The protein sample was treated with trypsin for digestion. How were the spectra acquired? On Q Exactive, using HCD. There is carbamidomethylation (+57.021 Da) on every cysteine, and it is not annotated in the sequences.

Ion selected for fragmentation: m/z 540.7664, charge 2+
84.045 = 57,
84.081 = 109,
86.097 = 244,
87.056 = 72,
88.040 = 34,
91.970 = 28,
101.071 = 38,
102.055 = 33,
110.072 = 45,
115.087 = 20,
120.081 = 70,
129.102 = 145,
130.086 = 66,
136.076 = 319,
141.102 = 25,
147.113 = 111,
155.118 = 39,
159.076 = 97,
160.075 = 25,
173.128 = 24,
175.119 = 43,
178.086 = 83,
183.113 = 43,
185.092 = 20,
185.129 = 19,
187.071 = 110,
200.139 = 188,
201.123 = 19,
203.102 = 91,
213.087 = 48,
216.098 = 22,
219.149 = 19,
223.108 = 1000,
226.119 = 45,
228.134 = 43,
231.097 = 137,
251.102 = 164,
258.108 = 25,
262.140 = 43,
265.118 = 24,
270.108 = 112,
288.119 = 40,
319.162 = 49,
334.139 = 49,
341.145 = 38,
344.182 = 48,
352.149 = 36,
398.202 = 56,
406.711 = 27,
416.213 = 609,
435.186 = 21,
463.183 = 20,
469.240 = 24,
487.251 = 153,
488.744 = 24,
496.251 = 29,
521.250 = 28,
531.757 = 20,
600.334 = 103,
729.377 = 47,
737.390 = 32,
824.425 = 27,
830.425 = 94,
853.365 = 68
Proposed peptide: SYTELAPGDK
Estimated confidence: 99%
Could also be: n/a
Monoisotopic mass: 1079.5135 Da; Precursor mass error: +4.4 ppm; Observed mass: 1079.518 Da
Ions assigned: 84.045 = imm. E-H2O, 84.081 = imm. K-NH3, 86.097 = imm. L/I, 88.040 = imm. D, 102.055 = imm. E, 129.102 = y1-H2O, 130.086 = y1-NH3, 136.076 = imm. Y, 147.113 = y1, 185.129 = internal-LA, 203.102 = internal-TE-CO, 213.087 = internal-TE-H2O, 223.108 = a2, 226.119 = internal-APG, 231.097 = internal-TE, 251.102 = b2, 262.140 = y2, 265.118 = internal-YT, 270.108 = internal-PGD, 319.162 = y3, 334.139 = b3-H2O, 341.145 = internal-APGD, 344.182 = internal-TEL, 352.149 = b3, 398.202 = y4-H2O, 406.711 = y8-H2O^2, 416.213 = y4, 463.183 = b4-H2O, 469.240 = y5-H2O, 487.251 = y5, 531.757 = prec-H2O^2, 600.334 = y6, 729.377 = y7, 830.425 = y8